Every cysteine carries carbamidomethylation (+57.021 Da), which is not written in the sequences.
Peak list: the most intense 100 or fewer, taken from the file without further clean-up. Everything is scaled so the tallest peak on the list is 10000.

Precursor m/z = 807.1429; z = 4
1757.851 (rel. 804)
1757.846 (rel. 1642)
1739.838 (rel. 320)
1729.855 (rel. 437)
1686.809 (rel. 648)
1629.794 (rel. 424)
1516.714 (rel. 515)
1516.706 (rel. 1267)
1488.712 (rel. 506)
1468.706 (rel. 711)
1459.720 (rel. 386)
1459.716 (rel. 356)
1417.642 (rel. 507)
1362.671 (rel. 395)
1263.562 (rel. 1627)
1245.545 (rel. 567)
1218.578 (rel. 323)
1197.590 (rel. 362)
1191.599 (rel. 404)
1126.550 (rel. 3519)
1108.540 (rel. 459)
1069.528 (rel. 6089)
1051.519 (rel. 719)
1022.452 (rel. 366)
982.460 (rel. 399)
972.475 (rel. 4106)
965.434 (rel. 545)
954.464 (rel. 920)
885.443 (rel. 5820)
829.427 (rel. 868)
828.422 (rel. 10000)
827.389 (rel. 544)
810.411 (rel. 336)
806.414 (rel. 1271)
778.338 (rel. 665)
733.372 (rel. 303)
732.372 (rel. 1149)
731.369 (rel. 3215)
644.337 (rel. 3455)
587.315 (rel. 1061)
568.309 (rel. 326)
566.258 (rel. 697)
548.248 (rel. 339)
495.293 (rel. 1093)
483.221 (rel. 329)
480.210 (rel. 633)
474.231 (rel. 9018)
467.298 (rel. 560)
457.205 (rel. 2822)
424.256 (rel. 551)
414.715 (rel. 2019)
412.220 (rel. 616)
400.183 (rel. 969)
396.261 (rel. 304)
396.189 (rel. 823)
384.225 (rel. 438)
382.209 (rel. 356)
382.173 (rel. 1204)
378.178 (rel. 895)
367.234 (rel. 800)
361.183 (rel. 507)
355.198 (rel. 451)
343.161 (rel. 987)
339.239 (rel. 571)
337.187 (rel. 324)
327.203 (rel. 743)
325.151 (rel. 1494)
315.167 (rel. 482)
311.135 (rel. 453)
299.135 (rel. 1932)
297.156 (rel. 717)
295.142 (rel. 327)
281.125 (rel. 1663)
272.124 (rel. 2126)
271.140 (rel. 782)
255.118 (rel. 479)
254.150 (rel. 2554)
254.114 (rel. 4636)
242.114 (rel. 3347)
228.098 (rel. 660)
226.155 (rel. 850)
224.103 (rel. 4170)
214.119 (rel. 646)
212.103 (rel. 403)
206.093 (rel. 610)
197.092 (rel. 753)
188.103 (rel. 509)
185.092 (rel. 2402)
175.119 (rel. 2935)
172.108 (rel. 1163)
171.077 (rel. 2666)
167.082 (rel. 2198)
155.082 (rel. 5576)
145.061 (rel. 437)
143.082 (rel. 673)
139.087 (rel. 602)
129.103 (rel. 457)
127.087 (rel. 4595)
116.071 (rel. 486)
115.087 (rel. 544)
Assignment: GPSGPP(ox)GPDGNKGEPGVLGAP(ox)GTAGPSGPSGLP(ox)GER
Certainty: 75%
Not ruled out: anything else 25%
Measured neutral mass: 3224.542 Da
Annotation: 127.09 a(2)+; 143.08 internal P(ox)G-CO; 145.06 internal SG; 155.08 b(2)+; 167.08 internal PS-H2O; 171.08 internal P(ox)G; 175.12 y(1)+; 185.09 internal PS; 214.12 a(3)+; 224.10 b(3)-H2O+; 242.11 b(3)+; 254.11 internal P(ox)GT-H2O; 254.15 internal PGV; 255.12 internal P(ox)GT-H2O isotope; 271.14 a(4)+; 272.12 internal P(ox)GT; 281.13 b(4)-H2O+; 297.16 internal KGE-H2O; 299.14 b(4)+; 315.17 internal KGE; 325.15 internal GPP(ox)G; 327.20 internal GVLG; 343.16 internal AP(ox)GT; 355.20 internal LGAP(ox); 361.18 y(3)+; 367.23 internal PGVL; 378.18 b(5)-H2O+; 396.19 b(5)+; 400.18 internal P(ox)GTAG; 412.22 internal KGEP; 414.72 y(8)++; 424.26 internal PGVLG; 457.21 y(4)-NH3+; 474.23 y(4)+; 480.21 internal PP(ox)GPD; 483.22 internal PSGPSG; 495.29 internal PGVLGA; 548.25 b(7)-H2O+; 566.26 b(7)+; 587.32 y(5)+; 644.34 y(6)+; 731.37 y(7)+; 732.37 y(7)+ isotope; 733.37 y(7)+ 2nd isotope; 778.34 b(9)+; 810.41 y(8)-H2O+; 828.42 y(8)+; 829.43 y(8)+ isotope; 885.44 y(9)+; 954.46 y(10)-H2O+; 972.48 y(10)+; 1051.52 y(11)-H2O+; 1069.53 y(11)+; 1108.54 y(12)-H2O+; 1126.55 y(12)+; 1197.59 y(13)+; 1245.55 b(14)-H2O+; 1263.56 b(14)+; 1417.64 b(16)+; 1468.71 y(16)+; 1488.71 a(17)+; 1516.71 b(17)+; 1629.79 b(18)+; 1686.81 b(19)+; 1729.86 a(20)+; 1739.84 b(20)-H2O+; 1757.85 b(20)+

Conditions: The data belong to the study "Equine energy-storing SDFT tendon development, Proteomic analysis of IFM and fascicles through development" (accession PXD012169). Species of origin: Equus caballus. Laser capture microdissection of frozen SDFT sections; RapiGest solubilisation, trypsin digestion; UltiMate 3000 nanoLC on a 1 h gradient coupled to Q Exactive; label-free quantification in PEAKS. Recorded for this sample: material: superficial digital flexor tendon fascicles. Proteins were digested with trypsin. Measurements were performed with Q Exactive as the instrument.